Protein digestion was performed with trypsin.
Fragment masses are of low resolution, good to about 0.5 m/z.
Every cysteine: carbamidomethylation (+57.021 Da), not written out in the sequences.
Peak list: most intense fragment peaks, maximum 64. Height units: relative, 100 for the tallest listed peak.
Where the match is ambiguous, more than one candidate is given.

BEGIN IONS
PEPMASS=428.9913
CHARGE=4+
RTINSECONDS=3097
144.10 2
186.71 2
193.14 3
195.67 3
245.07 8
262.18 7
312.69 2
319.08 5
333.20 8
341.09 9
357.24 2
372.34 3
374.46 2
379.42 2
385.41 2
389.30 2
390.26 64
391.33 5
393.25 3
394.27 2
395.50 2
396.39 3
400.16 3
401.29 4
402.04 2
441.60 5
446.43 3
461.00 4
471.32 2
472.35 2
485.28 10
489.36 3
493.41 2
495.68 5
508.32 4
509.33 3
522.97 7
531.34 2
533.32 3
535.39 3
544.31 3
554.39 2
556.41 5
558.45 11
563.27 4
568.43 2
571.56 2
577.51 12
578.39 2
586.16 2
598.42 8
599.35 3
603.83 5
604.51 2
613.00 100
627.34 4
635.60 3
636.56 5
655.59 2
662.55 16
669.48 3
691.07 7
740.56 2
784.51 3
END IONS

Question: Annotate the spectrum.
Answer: 262.18 (y2 +SR), 333.20 (y3 +A), 390.26 (y4 +G), 489.36 (y5 +V), 401.29 (y9++), 522.97 (y11++ +DK), 558.45 (y12++ +A), 485.28 (b4), 598.42 (b5 +L), 669.48 (b6 +A), 577.51 (b11++), 613.00 (b12++ +A), 662.55 (b13++ +V), 471.32 (y5-H2O), 245.07 (y2-NH3 or y5++), 391.33 (y4 isotope), 599.35 (b5 isotope)

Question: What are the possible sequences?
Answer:
1. HLYALADKLGAAVGASR: firm, 99%

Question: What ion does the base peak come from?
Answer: m/z 613.00 is b12++: the first 12 residues (HLYALADKLGAA), charge 2+.

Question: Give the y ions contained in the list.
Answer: y2, y3, y4, y5, y9, y11 and y12.